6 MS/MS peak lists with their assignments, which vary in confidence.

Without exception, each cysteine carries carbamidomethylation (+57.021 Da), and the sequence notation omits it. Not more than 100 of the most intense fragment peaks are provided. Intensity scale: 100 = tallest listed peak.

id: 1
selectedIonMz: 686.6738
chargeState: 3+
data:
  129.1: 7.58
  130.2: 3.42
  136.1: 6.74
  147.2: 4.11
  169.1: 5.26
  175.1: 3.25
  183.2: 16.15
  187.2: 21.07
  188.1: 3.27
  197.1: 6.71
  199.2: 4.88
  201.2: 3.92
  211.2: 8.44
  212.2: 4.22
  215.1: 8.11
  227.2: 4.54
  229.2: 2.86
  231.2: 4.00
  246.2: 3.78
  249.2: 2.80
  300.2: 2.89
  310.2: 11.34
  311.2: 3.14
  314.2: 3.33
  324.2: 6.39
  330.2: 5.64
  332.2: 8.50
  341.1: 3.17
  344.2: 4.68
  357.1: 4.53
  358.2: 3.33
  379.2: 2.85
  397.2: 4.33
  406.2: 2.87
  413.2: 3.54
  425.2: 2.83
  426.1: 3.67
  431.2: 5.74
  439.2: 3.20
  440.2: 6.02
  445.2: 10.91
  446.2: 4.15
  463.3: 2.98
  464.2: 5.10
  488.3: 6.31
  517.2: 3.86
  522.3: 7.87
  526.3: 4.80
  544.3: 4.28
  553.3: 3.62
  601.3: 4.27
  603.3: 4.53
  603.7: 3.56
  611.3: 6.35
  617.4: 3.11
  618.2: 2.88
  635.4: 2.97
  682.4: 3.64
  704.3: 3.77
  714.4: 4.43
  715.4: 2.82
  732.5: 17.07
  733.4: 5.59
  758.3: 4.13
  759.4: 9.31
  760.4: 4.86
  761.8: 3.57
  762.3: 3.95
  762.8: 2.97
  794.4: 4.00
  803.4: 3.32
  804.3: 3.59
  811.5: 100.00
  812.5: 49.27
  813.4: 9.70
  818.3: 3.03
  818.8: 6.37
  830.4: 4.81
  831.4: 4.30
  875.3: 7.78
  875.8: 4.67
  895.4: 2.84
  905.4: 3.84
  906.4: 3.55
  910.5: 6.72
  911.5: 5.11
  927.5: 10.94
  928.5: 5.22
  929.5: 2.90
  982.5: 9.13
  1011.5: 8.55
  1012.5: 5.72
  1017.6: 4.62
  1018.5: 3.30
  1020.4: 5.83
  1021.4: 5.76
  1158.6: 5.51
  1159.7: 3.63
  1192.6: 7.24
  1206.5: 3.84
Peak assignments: {"425.2": "y3", "611.3": "y5", "758.3": "y6", "905.4": "y7", "1020.4": "y8", "603.3": "y10(2+)", "704.3": "y12(2+)", "761.8": "y13(2+)", "197.1": "b2", "910.5": "b9", "129.1": "y1-H2O", "310.2": "y2 or b3", "136.1": "immonium Y"}
Ranked matches:
* VPILLDSN[Deamidated]GKDFFGEDYK (75%)
* none of these (25%)
Neutral mass: 2057.000 Da

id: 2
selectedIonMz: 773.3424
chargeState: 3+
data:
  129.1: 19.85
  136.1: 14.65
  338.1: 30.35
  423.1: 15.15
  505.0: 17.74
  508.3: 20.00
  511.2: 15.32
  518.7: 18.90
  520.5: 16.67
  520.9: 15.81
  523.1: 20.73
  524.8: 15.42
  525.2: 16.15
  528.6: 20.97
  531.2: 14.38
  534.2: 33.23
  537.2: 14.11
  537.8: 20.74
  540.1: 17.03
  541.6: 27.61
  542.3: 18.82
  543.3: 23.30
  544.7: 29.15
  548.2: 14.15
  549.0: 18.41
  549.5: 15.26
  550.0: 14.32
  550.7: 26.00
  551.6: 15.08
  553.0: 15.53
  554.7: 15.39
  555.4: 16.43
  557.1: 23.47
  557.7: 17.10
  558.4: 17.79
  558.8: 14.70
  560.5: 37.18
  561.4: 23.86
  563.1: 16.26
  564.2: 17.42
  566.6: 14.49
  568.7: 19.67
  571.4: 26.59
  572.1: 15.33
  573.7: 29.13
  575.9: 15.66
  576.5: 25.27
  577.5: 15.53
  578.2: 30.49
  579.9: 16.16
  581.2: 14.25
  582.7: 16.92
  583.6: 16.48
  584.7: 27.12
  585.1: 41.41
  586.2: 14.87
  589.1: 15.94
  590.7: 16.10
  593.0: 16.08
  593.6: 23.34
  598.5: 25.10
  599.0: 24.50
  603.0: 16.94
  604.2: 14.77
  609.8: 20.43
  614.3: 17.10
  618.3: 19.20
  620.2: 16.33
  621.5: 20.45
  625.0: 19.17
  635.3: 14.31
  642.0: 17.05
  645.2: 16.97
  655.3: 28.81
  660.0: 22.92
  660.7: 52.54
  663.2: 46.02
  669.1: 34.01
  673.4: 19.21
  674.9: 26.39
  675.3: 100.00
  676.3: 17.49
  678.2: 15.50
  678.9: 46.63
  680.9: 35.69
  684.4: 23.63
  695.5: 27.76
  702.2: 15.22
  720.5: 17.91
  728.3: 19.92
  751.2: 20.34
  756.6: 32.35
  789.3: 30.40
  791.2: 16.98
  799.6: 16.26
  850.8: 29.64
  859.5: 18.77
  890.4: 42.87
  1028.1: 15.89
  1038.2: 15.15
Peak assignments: none made
Ranked matches: unknown
Neutral mass: 2317.005 Da

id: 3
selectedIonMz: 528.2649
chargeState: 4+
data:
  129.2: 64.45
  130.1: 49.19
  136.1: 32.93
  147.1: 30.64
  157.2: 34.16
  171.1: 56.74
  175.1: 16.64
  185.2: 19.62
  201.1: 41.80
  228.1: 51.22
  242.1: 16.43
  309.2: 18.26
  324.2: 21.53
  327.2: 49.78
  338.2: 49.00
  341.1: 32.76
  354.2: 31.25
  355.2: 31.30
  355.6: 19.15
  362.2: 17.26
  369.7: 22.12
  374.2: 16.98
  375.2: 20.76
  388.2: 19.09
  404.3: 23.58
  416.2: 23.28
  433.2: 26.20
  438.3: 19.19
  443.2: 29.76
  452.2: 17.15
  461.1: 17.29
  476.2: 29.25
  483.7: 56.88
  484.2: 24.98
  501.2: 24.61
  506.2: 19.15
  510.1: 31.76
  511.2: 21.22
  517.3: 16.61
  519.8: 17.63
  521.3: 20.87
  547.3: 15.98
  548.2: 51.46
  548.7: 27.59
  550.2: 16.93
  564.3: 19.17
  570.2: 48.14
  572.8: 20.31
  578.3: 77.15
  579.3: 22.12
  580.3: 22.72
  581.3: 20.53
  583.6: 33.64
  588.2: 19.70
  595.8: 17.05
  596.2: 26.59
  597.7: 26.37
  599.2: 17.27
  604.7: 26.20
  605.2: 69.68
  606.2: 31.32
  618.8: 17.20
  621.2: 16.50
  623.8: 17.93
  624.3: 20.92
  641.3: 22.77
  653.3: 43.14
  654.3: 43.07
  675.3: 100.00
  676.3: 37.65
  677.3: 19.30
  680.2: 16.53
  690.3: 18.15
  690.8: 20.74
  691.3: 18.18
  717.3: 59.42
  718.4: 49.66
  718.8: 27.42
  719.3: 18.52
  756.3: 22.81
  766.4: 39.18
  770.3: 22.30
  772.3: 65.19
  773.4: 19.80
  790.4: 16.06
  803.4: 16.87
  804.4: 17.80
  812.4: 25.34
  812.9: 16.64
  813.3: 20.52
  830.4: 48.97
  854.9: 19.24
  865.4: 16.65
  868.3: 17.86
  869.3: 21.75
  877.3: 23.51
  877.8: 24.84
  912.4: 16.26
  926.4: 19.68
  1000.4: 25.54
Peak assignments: none made
Ranked matches: unidentified
Neutral mass: 2109.030 Da

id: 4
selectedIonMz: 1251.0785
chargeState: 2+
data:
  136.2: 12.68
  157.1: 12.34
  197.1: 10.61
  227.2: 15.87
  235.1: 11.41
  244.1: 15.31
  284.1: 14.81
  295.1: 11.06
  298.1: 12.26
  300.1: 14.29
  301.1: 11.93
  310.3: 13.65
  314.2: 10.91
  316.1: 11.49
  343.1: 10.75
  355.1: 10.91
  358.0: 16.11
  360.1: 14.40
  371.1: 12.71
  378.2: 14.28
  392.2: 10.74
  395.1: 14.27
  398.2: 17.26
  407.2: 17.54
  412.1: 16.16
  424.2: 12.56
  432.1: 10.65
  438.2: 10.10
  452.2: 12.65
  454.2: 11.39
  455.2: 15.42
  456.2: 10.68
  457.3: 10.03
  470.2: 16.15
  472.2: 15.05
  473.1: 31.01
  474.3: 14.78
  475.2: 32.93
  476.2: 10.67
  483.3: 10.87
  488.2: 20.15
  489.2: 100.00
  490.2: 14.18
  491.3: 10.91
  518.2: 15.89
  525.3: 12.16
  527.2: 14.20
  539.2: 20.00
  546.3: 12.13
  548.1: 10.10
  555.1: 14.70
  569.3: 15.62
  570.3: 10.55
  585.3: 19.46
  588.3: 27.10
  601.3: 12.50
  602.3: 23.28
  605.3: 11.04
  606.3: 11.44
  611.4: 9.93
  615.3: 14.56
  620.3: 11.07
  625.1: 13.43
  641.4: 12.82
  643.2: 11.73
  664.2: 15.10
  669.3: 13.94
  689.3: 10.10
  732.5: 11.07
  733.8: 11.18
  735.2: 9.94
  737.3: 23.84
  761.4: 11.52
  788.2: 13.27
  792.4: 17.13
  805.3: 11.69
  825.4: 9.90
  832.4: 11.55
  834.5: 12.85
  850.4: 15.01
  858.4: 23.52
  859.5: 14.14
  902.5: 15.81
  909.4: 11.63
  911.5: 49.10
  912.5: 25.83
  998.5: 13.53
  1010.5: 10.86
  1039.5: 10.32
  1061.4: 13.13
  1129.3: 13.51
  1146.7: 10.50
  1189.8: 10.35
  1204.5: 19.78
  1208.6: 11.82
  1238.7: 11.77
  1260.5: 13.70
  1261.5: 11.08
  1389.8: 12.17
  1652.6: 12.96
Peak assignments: {"392.2": "y3", "489.2": "y4", "602.3": "y5", "902.5": "y7", "1260.5": "y11", "1389.8": "y12", "378.2": "b3", "475.2": "b4", "737.3": "b6", "850.4": "b7", "157.1": "y1-H2O", "472.2": "y4-NH3", "585.3": "y5-NH3", "998.5": "y8-NH3", "360.1": "b3-H2O", "832.4": "b7-H2O", "235.1": "a2", "546.3": "a5", "136.2": "immonium Y", "476.2": "b4 isotope", "490.2": "y4 isotope", "1261.5": "y11 isotope"}
Ranked matches:
* N[Deamidated]FDPVYLFDEGSTINWIPCGR (95%)
Molecular formula: C114H161N27O35S
Theoretical neutral mass: 2500.1369 Da
Neutral mass: 2500.142 Da

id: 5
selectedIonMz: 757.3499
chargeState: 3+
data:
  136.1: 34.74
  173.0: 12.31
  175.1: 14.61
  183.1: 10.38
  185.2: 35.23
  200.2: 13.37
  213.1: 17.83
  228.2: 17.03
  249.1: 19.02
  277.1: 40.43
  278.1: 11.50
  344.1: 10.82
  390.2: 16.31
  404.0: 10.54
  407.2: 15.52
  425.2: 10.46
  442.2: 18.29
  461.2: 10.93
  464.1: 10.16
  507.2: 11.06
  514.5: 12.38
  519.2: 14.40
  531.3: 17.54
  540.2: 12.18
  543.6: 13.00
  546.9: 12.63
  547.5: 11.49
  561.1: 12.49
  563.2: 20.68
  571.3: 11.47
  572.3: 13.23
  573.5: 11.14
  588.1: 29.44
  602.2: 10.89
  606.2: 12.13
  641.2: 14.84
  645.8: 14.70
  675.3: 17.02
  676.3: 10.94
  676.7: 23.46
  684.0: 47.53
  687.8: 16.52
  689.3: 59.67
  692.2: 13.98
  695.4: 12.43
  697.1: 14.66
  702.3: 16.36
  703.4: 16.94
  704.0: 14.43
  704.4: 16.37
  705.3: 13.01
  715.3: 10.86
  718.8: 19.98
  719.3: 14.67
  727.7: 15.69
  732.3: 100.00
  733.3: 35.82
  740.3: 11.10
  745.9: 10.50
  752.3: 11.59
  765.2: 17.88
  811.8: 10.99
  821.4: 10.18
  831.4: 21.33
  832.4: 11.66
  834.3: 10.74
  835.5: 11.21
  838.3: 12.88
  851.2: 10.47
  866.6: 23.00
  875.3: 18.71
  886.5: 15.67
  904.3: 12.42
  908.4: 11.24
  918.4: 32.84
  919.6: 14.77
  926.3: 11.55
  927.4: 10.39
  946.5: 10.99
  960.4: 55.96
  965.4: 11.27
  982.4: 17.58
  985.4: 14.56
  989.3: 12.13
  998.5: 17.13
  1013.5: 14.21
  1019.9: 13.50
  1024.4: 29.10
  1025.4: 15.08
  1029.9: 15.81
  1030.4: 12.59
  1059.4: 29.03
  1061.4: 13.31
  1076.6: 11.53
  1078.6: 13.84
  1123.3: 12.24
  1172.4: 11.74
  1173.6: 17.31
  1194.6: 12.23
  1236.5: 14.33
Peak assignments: {"175.1": "y1", "531.3": "y5", "675.3": "y7", "732.3": "y8", "831.4": "y9", "918.4": "y10", "1078.6": "y20(2+)", "344.1": "b3", "719.3": "b6", "1061.4": "b9", "676.7": "b11(2+)", "442.2": "y4-H2O", "571.3": "y6-NH3", "715.3": "y8-NH3", "136.1": "immonium Y", "733.3": "y8 isotope", "832.4": "y9 isotope", "919.6": "y10 isotope"}
Ranked matches:
* NN[Deamidated]NFEVQVDYQSVGSGAGVER (55%)
* N[Deamidated]NNFEVQVDYQSVGSGAGVER (30%)
* NNN[Deamidated]FEVQVDYQSVGSGAGVER (10%)
The peaks do not settle the modification site.
Neutral mass: 2269.028 Da

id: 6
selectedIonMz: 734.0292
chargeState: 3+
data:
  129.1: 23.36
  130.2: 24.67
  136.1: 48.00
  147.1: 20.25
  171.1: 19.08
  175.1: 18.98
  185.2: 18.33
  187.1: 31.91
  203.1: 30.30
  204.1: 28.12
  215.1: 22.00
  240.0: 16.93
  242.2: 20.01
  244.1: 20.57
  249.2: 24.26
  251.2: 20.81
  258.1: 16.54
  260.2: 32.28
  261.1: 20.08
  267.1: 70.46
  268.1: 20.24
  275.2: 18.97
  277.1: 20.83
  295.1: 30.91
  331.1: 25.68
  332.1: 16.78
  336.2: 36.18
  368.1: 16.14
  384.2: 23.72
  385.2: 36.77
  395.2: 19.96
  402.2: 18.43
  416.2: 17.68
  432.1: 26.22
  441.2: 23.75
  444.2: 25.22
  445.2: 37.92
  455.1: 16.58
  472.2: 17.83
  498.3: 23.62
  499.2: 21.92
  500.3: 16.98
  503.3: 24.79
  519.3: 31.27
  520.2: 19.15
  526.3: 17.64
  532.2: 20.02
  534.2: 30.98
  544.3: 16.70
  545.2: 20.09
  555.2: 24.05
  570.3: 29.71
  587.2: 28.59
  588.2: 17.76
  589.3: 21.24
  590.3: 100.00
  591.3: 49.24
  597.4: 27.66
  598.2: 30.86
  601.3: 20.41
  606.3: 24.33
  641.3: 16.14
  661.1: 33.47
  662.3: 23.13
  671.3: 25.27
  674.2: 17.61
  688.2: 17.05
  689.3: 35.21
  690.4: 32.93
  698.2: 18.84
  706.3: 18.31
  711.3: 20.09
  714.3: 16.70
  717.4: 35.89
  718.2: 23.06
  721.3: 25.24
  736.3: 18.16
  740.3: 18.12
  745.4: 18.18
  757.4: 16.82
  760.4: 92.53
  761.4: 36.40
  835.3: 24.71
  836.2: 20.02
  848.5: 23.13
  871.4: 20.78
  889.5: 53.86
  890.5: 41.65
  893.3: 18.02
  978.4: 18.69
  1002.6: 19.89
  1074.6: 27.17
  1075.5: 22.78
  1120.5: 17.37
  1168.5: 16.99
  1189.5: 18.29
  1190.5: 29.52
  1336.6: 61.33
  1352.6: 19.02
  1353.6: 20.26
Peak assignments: {"147.1": "y1", "260.2": "y2", "416.2": "y4", "503.3": "y5", "590.3": "y6", "689.3": "y7", "760.4": "y8", "889.5": "y9", "445.2": "y9(2+)", "1074.6": "y11", "1189.5": "y12", "1352.6": "y13", "295.1": "b2", "598.2": "b5", "368.1": "b6(2+)", "848.5": "b7", "721.3": "b12(2+)", "893.3": "b16(2+)", "242.2": "y2-H2O", "277.1": "b2-H2O", "267.1": "a2", "136.1": "immonium Y", "591.3": "y6 isotope", "761.4": "y8 isotope", "1075.5": "y11 isotope", "1353.6": "y13 isotope"}
Ranked matches:
* M[Oxidation]FGFVHLYN[Deamidated]GQEAVSSGVIK (90%)
Molecular formula: C100H150N24O30S
Theoretical neutral mass: 2199.0670 Da
Neutral mass: 2199.066 Da

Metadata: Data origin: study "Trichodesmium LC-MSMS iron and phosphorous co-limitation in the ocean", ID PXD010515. Organism of origin: Trichodesmium erythraeum IMS101. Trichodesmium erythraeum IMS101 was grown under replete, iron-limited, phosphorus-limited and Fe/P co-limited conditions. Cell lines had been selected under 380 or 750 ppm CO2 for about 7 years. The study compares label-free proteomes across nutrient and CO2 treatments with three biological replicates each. Sample conditions: strain: IMS101. Protein cleavage by trypsin. Recorded on Orbitrap Fusion. Expect fragment mass errors of up to 0.5 m/z.